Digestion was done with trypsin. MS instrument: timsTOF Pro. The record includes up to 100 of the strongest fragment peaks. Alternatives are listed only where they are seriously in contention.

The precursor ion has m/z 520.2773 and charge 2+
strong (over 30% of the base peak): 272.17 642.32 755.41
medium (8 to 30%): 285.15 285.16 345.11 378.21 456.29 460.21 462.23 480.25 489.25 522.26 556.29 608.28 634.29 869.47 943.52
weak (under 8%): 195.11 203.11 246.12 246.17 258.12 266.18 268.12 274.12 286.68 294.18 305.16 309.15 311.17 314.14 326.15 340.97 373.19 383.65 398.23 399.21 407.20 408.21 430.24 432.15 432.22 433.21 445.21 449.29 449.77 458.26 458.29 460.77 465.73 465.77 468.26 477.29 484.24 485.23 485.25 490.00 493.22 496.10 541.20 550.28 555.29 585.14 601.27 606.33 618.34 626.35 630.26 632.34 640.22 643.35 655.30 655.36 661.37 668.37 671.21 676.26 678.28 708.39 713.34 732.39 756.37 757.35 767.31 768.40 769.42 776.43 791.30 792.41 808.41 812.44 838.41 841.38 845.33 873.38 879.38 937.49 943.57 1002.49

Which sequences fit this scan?
NGLISAPDPR
Confidence: 98%

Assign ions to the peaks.
y2+	272.17
b3+	285.15
y7++	378.21
y4+	484.24
y5+	555.29
y6+	642.32
y7+	755.41
b8+	768.40

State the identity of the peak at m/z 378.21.
m/z: 378.21 | Ion: y7++ | Description: the last 7 residues (ISAPDPR), charge 2+

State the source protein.
Glycosyltransferase (CCNA_01065, A0A0H3C5G2), residues 293 to 302.

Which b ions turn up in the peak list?
b3 and b8.

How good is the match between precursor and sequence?
-5.5 ppm, based on a calculated m/z of 520.2802.